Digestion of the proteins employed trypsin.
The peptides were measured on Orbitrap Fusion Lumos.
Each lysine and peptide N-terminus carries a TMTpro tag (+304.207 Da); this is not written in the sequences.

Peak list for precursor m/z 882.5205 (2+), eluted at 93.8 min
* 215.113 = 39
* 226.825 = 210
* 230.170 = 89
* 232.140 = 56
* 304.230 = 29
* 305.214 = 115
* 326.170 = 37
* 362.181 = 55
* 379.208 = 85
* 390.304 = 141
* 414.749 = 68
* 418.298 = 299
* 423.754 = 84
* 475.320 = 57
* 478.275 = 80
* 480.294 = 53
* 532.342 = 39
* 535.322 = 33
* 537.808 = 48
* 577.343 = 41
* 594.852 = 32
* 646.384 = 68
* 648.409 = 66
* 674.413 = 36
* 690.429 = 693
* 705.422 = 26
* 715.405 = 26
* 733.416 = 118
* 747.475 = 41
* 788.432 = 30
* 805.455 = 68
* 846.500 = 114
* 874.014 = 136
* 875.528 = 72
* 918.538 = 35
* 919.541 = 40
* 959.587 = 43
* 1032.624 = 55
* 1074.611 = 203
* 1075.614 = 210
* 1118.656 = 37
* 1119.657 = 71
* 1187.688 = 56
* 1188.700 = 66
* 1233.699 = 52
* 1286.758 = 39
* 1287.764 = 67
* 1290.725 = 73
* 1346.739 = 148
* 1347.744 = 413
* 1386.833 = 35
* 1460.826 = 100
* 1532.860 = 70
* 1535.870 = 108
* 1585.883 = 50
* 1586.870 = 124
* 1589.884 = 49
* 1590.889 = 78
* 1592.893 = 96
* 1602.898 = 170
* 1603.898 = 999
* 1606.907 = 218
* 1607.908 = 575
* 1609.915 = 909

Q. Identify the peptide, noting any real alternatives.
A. LGGNSLLDLVVFGR
Assignment confidence: 99%

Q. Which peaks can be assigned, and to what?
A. 215.11 = y2-NH3, 232.14 = y2, 305.21 = tag ion, 362.18 = y3-NH3, 379.21 = y3, 390.30 = a1, 418.30 = b1, 475.32 = b2, 478.28 = y4, 532.34 = b3, 577.34 = y5, 646.38 = b4, 690.43 = y6, 705.42 = a5, 715.41 = b5-H2O, 733.42 = b5, 788.43 = y7-NH3, 805.46 = y7, 846.50 = b6, 874.01 = prec-NH3++, 918.54 = y8, 919.54 = y8 M+1, 959.59 = b7, 1074.61 = b8, 1075.61 = b8 M+1, 1118.66 = y10, 1187.69 = b9, 1188.70 = b9 M+1, 1286.76 = b10, 1346.74 = y13

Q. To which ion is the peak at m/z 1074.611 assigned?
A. m/z 1074.611 is b8: the first 8 residues (LGGNSLLD), charge 1+.

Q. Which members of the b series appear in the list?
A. b1, b2, b3, b4, b5, b6, b7, b8, b9 and b10.